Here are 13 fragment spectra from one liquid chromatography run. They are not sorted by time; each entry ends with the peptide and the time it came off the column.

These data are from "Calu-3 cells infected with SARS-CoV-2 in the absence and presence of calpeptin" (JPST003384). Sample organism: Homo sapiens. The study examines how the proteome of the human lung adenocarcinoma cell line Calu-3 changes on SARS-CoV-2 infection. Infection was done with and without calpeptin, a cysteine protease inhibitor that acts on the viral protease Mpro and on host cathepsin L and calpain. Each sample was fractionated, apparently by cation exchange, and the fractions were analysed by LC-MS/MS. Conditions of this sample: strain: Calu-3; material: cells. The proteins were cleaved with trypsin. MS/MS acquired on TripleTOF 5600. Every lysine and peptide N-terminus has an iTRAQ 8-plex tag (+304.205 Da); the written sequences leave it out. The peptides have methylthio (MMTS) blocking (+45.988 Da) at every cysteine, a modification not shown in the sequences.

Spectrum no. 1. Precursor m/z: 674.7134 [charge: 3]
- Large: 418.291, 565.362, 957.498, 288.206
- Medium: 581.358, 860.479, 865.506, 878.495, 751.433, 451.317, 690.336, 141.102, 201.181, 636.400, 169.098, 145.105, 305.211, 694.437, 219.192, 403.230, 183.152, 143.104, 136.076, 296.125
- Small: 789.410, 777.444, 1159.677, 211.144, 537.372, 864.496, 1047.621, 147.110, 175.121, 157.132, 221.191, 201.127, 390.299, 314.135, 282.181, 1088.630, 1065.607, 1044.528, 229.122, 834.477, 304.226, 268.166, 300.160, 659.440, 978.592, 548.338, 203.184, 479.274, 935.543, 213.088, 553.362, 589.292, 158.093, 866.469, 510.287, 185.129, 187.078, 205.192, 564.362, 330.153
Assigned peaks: Imm-Y 136.076; int PA-CO 141.102; y1-NH3 158.093; int PA 169.098; y1 175.121; int PAV 268.166; y2 288.206; cleaved tag 305.211; a1 390.299; y3 403.230; b1 418.291; a2 553.362; b2 581.358; y5 589.292; y6 690.336; b3 694.437; y7 789.410; b5 865.506; y9 957.498; b6 978.592; y10 1044.528; b7-H2O 1047.621; b7 1065.607
Candidates, best first:
1. LYIGNLSPAVTADDLR - 0.99
Elution time: 55.2 minutes

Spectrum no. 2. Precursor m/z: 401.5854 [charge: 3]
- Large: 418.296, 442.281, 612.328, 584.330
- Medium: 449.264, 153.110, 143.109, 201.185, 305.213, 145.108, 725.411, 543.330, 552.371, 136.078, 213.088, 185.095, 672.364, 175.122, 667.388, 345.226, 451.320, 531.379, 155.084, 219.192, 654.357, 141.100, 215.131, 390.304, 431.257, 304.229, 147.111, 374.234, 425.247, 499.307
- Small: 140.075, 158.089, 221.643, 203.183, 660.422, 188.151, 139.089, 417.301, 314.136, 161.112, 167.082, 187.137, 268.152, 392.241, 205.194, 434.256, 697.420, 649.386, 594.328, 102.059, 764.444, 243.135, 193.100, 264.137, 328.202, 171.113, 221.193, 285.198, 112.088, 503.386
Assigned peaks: Imm-R-NH3 112.088; y1-NH3 158.089; y1 175.122; y4++ 221.643; cleaved tag 305.213; y3-NH3 328.202; y3 345.226; a1 390.304; b1 418.296; y4-NH3 425.247; y4 442.281; a2 503.386; b2 531.379; y5 543.330; y6-H2O 654.357; b3 660.422; y6 672.364
Candidates, best first:
1. IIETPGIR - 0.99
Elution time: 41.2 minutes

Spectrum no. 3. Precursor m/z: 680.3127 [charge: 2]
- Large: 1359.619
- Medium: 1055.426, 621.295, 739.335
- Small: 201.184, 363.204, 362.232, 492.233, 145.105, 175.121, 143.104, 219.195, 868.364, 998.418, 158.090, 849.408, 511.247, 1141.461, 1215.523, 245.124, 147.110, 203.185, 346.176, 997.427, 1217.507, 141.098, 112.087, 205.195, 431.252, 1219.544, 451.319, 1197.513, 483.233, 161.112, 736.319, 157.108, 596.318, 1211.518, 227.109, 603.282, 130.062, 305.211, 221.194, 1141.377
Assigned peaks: Imm-R-NH3 112.087; y1-H2O 157.108; y1-NH3 158.090; y1 175.121; y2-NH3 245.124; y3-NH3 346.176; b1 362.232; y3 363.204; a2 483.233; y4 492.233; a3 596.318; y5-H2O 603.282; y5 621.295; y6 736.319; b4 739.335; y7 849.408; b6 997.427; y8 998.418
Candidates, best first:
1. GCLDEETSR - 0.99
Elution time: 34.3 minutes

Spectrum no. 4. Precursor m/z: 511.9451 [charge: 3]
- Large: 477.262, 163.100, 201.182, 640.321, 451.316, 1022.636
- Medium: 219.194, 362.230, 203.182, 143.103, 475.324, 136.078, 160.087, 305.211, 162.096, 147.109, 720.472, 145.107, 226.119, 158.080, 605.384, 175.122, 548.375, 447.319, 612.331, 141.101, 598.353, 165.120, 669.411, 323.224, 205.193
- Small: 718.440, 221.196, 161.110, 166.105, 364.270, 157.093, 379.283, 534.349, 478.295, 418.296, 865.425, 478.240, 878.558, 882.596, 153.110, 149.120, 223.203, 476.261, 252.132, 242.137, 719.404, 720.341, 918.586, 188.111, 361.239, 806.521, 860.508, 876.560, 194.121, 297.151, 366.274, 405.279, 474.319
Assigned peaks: Imm-Y 136.078; cleaved tag 305.211; b1 362.230; y1 451.316; b2 477.262; y2-CH4SO 534.349; y2 598.353; a3 612.331; b3 640.321; b5 865.425
Candidates, best first:
1. GDYPQAM[Oxidation]K - 0.99
Elution time: 29.1 minutes

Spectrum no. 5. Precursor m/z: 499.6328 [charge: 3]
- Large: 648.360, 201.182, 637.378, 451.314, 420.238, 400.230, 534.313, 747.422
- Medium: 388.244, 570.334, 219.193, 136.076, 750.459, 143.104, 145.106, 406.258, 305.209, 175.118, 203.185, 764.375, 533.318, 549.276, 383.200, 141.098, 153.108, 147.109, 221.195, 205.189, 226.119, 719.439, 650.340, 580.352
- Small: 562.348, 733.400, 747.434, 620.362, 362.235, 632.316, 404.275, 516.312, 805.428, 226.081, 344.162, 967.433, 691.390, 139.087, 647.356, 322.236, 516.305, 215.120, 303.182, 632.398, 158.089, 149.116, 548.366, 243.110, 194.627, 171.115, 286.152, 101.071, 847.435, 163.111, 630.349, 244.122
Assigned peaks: Imm-Q 101.071; cleaved tag 305.209; b1 406.258; y1 451.314; b2-H2O 516.305; b2 534.313; y2-H2O 562.348; y2 580.352; a3 620.362; b3-H2O 630.349; y3 637.378; b3 648.360; b4 747.434; y4 750.459
Candidates, best first:
1. TQNVLGEK - 0.99
Elution time: 33.6 minutes

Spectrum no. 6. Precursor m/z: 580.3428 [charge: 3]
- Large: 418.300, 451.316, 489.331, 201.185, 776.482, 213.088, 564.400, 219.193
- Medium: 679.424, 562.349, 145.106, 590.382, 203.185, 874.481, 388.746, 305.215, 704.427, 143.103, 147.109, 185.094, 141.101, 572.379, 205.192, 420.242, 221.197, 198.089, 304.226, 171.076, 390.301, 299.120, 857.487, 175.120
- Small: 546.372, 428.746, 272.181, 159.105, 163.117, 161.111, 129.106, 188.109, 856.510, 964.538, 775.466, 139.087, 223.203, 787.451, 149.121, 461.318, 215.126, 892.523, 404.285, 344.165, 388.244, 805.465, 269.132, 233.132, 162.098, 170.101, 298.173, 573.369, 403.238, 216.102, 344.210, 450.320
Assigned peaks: int PD 213.088; cleaved tag 305.215; y4++ 388.746; a1 390.301; b1 418.300; y1 451.316; b2 489.331; y2 564.400; b3-H2O 572.379; b3 590.382; y3 679.424; b4 704.427; y4 776.482; b5-H2O 787.451; b5 805.465; b6-H2O 874.481
Candidates, best first:
1. LATNTSAPDLK - 0.99
Elution time: 38.4 minutes

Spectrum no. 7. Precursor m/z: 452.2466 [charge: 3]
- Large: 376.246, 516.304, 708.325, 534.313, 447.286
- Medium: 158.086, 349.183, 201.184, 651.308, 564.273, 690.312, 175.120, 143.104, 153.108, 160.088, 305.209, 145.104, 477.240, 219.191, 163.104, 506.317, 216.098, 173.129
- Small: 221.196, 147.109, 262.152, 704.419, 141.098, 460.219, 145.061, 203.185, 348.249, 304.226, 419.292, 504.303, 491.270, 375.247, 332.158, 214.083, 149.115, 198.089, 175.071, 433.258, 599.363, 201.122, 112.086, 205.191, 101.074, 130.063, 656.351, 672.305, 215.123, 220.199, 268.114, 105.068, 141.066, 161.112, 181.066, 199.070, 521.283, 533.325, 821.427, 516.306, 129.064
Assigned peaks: Imm-R-NH3 112.086; int GS 145.061; int SL-CO 173.129; int SS 175.071; y1 175.120; int SQ-H2O 198.089; int SL 201.122; int SQ 216.098; y2 262.152; y3-NH3 332.158; a1 348.249; y3 349.183; b1 376.246; a2 419.292; b2 447.286; y4-NH3 460.219; y4 477.240; a3 506.317; b3-H2O 516.306; b3 534.313; y5 564.273; y6 651.308; y7-H2O 690.312; b5 704.419; y7 708.325; y8 821.427
Candidates, best first:
1. AASLGSSQSSR - 0.99
Elution time: 25.6 minutes

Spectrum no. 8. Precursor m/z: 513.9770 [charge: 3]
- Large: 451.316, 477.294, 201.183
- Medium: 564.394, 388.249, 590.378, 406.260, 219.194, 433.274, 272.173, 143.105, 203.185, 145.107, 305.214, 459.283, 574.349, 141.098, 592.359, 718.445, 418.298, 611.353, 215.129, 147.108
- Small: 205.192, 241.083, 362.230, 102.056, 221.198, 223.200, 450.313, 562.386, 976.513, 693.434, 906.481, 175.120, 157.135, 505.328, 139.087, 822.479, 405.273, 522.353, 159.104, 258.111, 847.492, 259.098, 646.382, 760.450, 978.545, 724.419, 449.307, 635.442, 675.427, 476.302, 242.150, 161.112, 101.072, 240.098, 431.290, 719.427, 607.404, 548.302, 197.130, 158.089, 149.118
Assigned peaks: b1 406.260; a2 449.307; y1 451.316; b2-H2O 459.283; b2 477.294; a3 562.386; y2 564.394; b3 590.378; y3-H2O 675.427; y3 693.434; b4 718.445; y4 822.479; b5 847.492; b6 976.513
Candidates, best first:
1. TALQEEIK - 0.99
Elution time: 38.1 minutes

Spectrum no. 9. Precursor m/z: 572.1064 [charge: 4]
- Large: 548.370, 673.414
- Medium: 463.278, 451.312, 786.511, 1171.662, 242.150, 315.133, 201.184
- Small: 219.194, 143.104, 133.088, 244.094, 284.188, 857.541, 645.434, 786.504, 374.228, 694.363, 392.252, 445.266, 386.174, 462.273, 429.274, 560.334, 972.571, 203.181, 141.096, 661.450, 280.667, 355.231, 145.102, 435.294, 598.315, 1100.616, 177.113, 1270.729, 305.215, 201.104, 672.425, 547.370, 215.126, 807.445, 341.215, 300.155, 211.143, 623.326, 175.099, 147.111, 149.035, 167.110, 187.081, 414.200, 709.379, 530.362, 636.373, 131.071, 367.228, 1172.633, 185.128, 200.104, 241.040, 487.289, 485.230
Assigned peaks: int IA 185.128; int QA 200.104; int PL 211.143; int LQ 242.150; int DQ 244.094; int IAD 300.155; cleaved tag 305.215; int VLQ 341.215; int LQL 355.231; b1 392.252; int DQAV 414.200; a2 435.294; b2-H2O 445.266; y1 451.312; b2 463.278; y2-H2O 530.362; y2 548.370; b3 560.334; y3 661.450; b4 673.414; b5 786.504; b6 857.541; b7 972.571; b8 1100.616; b9 1171.662; b10 1270.729
Candidates, best first:
1. SAPLIADQAVLQLLPK - 0.99
Elution time: 62.5 minutes

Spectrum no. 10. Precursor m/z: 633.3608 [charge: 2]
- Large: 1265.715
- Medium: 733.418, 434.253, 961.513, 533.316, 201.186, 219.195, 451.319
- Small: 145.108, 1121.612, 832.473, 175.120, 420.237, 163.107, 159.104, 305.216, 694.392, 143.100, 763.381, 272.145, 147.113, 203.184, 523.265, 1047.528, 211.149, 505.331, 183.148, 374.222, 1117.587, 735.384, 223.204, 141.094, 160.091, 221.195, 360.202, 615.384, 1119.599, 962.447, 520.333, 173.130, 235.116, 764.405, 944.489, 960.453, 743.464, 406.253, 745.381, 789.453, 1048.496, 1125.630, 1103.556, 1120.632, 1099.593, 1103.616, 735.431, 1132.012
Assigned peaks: y1 175.120; cleaved tag 305.216; y3 360.202; b1 434.253; a2 505.331; y4 523.265; b4 743.464; y7 832.473; precursor 1265.715
Candidates, best first:
1. EVPIYANR - 0.98
Elution time: 35.9 minutes

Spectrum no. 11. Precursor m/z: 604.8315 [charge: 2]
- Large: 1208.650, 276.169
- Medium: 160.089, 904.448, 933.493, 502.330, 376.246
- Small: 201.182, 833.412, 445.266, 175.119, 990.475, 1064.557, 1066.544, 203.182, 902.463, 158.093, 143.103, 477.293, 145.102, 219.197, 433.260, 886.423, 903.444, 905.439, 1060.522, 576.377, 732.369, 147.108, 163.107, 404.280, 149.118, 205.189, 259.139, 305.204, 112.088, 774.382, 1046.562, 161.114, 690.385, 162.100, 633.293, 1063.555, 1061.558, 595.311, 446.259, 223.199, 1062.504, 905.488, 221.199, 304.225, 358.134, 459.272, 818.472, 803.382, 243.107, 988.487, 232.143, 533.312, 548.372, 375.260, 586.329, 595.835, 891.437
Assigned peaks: Imm-R-NH3 112.088; y1-NH3 158.093; y1 175.119; y2-NH3 259.139; y2 276.169; int NQD 358.134; b1 376.246; b2 477.293; a3 548.372; b3 576.377; precursor-H2O++ 595.835; y5 633.293; y6 732.369; b5 818.472; y7 833.412; b6 933.493; precursor 1208.650
Candidates, best first:
1. ATVNQDTR - 0.99
Elution time: 22.1 minutes

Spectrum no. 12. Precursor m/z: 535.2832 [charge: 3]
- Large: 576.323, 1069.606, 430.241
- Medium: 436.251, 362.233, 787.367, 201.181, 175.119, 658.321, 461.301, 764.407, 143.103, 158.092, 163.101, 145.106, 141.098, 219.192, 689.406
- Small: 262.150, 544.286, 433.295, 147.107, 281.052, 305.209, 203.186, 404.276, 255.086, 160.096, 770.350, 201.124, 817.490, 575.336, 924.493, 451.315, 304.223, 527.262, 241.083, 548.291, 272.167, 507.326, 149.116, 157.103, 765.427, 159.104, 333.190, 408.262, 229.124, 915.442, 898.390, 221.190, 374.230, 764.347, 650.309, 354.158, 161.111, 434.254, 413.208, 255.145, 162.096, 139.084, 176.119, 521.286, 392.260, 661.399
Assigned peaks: y1-NH3 158.092; y1 175.119; y2 262.150; y3 333.190; b1 362.233; y4-NH3 413.208; y4 430.241; b2 461.301; y5-NH3 527.262; y5 544.286; b3 576.323; y6 658.321; b4 689.406; y7-NH3 770.350; y7 787.367; y8-NH3 898.390; y8 915.442
Candidates, best first:
1. GVDLQENNPASR - 0.99
Elution time: 32.3 minutes

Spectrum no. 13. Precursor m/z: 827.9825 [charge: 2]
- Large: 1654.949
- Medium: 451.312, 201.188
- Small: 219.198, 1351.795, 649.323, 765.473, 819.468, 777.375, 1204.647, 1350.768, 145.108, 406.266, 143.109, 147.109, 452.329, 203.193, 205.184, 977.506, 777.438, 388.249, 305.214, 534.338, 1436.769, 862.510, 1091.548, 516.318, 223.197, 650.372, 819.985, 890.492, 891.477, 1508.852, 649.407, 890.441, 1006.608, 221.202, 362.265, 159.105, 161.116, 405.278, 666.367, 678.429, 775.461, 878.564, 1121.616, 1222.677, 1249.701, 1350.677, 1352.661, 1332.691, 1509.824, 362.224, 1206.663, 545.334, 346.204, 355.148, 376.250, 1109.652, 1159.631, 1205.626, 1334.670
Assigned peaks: cleaved tag 305.214; b1 406.266; y1 451.312; b2-H2O 516.318; y4 765.473; precursor-NH3++ 819.468; y5 878.564; b5 890.492; b6 977.506; y6 1006.608; b7 1091.548; b8 1204.647; y8 1249.701; precursor 1654.949
Candidates, best first:
1. TQDQISNIK - 0.99
Elution time: 34.0 minutes